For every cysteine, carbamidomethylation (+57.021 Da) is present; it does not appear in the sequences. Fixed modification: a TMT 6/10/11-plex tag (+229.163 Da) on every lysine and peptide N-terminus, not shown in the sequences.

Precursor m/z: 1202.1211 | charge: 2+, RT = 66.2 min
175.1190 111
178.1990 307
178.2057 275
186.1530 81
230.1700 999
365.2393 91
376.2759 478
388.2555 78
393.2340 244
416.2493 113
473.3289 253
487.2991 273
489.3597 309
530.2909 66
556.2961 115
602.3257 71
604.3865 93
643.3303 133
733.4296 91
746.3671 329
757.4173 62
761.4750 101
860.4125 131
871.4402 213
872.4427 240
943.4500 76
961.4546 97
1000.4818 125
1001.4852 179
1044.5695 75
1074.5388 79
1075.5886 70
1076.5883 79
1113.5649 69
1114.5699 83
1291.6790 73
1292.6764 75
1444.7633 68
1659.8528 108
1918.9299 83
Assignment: YYSLDELSQGGVEEDLK 99%
Mods: only the fixed ones
Molecular formula: C101[13C]8H169N21[15N]2O37
Mass error: +0.7 ppm
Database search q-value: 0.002
Precursor neutral mass: 2402.228 Da
Annotation: 230.1700 tag ion; 365.2393 a1; 376.2759 y1; 393.2340 b1; 489.3597 y2; 556.2961 b2; 602.3257 y9++; 604.3865 y3; 643.3303 b3; 733.4296 y4; 871.4402 b5; 872.4427 y14-NH3++; 1000.4818 b6; 1075.5886 y8; 1076.5883 y8 M+1; 1113.5649 b7; 1114.5699 b7 M+1
Looks chimeric with: WNTDNTLGTEITVEDQLAR (2+, m/z 1203.11): 175.1190 y1; 487.2991 y4; 530.2909 b2; 746.3671 b4; 860.4125 b5; 961.4546 b6; 1044.5695 y9; 1074.5388 b7; 1444.7633 y13; 1659.8528 y15; 1918.9299 b15

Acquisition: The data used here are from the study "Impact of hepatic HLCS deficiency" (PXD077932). The specimen is from Mus musculus. The sample: run type: fraction series; material: liver; genotype: Hlcs floxed; time: 24 h fasted; tmt mix: eGFP-injected control and iCre-injected Hlcs liver knockout; fraction: 15. The peptides come from proteins digested with trypsin. MS/MS on Orbitrap Fusion Lumos, fragmentation by HCD.